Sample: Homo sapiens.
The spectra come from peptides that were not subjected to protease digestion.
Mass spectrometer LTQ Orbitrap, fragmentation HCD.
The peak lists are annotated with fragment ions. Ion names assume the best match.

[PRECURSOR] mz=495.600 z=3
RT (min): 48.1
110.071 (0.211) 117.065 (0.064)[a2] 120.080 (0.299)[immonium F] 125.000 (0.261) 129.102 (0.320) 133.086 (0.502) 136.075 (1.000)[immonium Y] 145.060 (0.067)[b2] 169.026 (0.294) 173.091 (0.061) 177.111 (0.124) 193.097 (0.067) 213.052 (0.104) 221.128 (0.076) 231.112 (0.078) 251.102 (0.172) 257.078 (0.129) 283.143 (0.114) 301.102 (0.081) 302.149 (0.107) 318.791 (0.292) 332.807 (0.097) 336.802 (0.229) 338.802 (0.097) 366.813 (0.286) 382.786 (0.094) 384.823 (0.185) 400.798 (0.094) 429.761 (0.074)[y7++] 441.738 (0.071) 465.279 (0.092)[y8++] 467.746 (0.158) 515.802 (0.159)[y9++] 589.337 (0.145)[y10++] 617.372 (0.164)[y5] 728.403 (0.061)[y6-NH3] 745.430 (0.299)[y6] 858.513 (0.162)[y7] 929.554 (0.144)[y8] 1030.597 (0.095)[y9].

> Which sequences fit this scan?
{"SGYFTAIQNLRKS": "almost certain, 99%"}

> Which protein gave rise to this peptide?
Lactotransferrin (LTF, P02788), residues 341 to 353.

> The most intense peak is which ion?
At m/z 136.075 the ion is immonium Y, which denotes the immonium ion of tyrosine.

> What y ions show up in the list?
y5, y6, y7, y8, y9 and y10.